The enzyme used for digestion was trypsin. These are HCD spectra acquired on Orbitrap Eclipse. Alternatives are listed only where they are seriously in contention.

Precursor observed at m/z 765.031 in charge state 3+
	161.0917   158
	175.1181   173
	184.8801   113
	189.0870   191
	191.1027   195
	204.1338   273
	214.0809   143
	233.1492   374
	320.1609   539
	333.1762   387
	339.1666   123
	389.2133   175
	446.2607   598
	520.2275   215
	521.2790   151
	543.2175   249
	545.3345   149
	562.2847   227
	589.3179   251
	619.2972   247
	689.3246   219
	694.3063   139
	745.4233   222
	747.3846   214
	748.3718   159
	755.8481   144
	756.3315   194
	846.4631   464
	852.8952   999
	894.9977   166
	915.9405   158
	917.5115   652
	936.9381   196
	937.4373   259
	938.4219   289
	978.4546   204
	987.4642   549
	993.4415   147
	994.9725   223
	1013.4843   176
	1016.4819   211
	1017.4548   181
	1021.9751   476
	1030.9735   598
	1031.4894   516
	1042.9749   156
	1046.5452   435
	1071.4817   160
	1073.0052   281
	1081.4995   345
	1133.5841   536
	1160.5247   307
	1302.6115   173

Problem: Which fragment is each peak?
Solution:
233.1492 → y2 +TL
589.3179 → y6
745.4233 → y7 +R
846.4631 → y8 +T
917.5115 → y9 +A
1046.5452 → y10 +E
1133.5841 → y11 +S
1031.4894 → y22²⁺
689.3246 → b9
1160.5247 → b14
852.8952 → b19²⁺
936.9381 → b21²⁺ +PA
987.4642 → b22²⁺ +T
1030.9735 → b23²⁺ +S
1081.4995 → b24²⁺ +T
214.0809 → b3-H2O
543.2175 → b8-H2O
1071.4817 → b13-H2O
978.4546 → b22-H2O²⁺
1021.9751 → b23-H2O²⁺
1073.0052 → b24-NH3²⁺
161.0917 → internal-TS-CO
189.0870 → internal-TS
937.4373 → b21²⁺+i

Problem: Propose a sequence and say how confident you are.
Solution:
  GSSGGSGAKPSDTASEATRPATSTL, probability 99%

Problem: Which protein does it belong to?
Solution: Eukaryotic translation initiation factor 4 gamma 1 isoform 1 (H671_4g11665, A0A061I4T0), residues 1059 to 1083; number of other genes with the same peptide: 1.

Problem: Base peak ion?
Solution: That's b19²⁺ at m/z 852.8952, in other words the first 19 residues (GSSGGSGAKPSDTASEATR), charge 2+.